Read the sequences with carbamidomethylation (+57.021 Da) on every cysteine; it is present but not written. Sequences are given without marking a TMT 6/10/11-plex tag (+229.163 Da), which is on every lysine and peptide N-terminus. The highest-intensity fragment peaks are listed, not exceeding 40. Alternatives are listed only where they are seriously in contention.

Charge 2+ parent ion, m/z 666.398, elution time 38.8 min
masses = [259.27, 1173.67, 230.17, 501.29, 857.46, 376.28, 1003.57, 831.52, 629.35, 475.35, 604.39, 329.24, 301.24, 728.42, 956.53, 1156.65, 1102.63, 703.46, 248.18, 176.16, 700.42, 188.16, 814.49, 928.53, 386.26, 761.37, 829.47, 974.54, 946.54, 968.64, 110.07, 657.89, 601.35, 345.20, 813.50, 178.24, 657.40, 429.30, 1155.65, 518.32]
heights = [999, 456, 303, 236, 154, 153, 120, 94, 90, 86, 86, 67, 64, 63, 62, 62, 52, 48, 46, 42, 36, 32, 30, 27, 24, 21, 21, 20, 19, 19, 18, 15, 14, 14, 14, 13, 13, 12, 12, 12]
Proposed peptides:
1. VGDQVEVK	almost certain
Mods: only the fixed ones | Elemental formula: C53[13C]8H104N12[15N]2O18 | Calculated mass: 1330.7862 Da | Cleavages seen: 7 of 7 | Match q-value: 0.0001 | Protein's organism: Bacillus subtilis | Observed mass: 1330.781 Da | Residues the ladder does not order: none
Matched peaks:
230.17	intact tag
301.24	a1
329.24	b1
376.28	y1
386.26	b2
475.35	y2
501.29	b3
601.35	a4
604.39	y3
629.35	b4
657.40	precursor-H2O++
657.89	precursor-NH3++
700.42	a5
703.46	y4
728.42	b5
813.50	y5-H2O
814.49	y5-NH3
829.47	a6
831.52	y5
857.46	b6
928.53	y6-H2O
946.54	y6
956.53	b7
1003.57	y7

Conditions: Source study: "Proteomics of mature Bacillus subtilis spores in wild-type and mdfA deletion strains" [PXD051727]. This one is from Bacillus subtilis PY79. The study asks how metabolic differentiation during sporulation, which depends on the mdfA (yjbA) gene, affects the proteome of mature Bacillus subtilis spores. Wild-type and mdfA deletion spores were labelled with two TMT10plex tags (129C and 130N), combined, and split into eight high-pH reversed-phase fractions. Experimental condition: strain: PY79; material: mature spores; extract: high pH reversed-phase peptide fraction; fraction: 3. Digestion of the proteins employed trypsin. The peptides were measured on Orbitrap Fusion.